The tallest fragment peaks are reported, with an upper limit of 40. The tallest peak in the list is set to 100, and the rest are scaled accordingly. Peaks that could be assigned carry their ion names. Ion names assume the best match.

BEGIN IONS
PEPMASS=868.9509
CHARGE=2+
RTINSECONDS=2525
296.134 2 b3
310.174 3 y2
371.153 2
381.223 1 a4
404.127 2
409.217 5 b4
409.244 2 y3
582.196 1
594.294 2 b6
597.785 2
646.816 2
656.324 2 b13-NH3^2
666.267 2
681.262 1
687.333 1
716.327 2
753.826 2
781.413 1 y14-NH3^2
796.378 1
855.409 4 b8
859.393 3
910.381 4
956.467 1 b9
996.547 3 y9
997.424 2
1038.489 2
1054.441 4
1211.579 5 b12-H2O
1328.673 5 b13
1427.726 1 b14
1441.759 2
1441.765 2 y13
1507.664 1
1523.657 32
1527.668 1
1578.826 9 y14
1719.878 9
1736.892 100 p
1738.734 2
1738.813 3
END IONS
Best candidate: TGHLGQFNTATTVVYK (99%)
Mods: none
Molecular formula: C78H121N21O24
Calculated mass: 1735.8893 Da
Error: -1.2 ppm
Matched intensity: 65%
Bond coverage: 9 of 15
Observed mass: 1735.887 Da

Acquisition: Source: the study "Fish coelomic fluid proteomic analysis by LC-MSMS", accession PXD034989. Proteolysis: trypsin. For these measurements the instrument was timsTOF Pro.